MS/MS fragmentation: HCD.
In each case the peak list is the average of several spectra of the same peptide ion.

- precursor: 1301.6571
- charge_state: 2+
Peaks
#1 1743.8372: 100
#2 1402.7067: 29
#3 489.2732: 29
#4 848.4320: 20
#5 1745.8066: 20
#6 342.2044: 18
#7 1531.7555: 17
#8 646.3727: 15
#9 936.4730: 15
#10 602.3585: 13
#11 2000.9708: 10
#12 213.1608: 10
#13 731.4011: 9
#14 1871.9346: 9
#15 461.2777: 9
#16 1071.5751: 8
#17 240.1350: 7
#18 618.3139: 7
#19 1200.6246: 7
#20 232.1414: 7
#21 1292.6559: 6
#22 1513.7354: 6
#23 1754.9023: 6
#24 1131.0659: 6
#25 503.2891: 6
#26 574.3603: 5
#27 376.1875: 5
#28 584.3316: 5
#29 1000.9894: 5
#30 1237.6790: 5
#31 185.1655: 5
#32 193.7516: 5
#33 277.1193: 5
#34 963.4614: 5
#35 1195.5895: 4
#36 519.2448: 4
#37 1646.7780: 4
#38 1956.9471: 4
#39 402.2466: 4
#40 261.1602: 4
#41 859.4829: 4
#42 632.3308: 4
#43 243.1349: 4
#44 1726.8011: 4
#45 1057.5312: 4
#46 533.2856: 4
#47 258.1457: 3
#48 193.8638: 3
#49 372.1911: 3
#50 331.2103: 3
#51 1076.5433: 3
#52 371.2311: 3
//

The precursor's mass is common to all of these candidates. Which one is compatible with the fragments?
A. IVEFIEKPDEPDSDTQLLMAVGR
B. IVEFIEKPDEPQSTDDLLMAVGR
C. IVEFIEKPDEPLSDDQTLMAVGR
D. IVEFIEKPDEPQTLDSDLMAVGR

D - IVEFIEKPDEPQTLDSDLMAVGR.

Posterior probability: 99%
Peak assignments: a2 (185.1655), b2 (213.1608), y2 (232.1414), int. EK-H2O (240.1350), int. IE (243.1349), int. EK (258.1457), int. FI (261.1602), int. EF (277.1193), y3 (331.2103), b3 (342.2044), int. IEK (371.2311), int. VEF (376.1875), y4 (402.2466), a4 (461.2777), b4 (489.2732), int. EFIE (519.2448), y5 (533.2856), a5 (574.3603), b5 (602.3585), y6 (646.3727), b6 (731.4011), y8 (848.4320), y17^2 (936.4730), y9 (963.4614), y18^2 (1000.9894), y19^2 (1057.5312), b9 (1071.5751), y10 (1076.5433), y20^2 (1131.0659), y21^2 (1195.5895), b10 (1200.6246), parent-H2O^2 (1292.6559), y13 (1402.7067), y14-H2O (1513.7354), y14 (1531.7555), y15 (1646.7780), y16-NH3 (1726.8011), y16 (1743.8372), b15 (1754.9023), y17 (1871.9346), b17 (1956.9471), y18 (2000.9708)